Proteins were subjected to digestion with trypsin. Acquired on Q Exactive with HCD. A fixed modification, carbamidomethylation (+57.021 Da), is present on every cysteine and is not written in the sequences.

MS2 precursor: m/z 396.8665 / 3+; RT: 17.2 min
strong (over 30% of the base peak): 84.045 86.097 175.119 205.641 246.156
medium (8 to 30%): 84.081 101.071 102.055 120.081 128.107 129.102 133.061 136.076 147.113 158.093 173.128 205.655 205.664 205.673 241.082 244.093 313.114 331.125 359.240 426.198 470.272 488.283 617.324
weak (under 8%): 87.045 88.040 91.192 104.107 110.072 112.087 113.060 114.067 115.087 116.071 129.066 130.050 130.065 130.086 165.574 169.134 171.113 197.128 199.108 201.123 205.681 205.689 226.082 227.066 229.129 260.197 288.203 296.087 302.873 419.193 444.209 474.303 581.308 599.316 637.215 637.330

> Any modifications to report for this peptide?
The answer is no.

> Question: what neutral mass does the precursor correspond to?
Neutral mass = 3 × (m/z − 1.00728) = 1187.578 Da.

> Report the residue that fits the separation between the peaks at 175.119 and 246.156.
The gap is 71.037, which matches alanine (A), residue mass 71.037.

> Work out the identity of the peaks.
175.119 y1; 246.156 y2; 359.240 y3; 488.283 y4; 617.324 y5; 244.093 b2; 331.125 b3; 444.209 b4; 158.093 y1-NH3; 229.129 y2-NH3; 470.272 y4-H2O; 599.316 y5-H2O; 226.082 b2-H2O; 227.066 b2-NH3; 313.114 b3-H2O; 426.198 b4-H2O; 88.040 a1; 173.128 internal-SL-CO; 201.123 internal-SL; 84.045 E-H2O immonium; 86.097 L/I immonium; 101.071 Q immonium; 102.055 E immonium; 112.087 R-NH3 immonium

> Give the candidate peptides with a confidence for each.
DQSLQEELAR, secure, 99%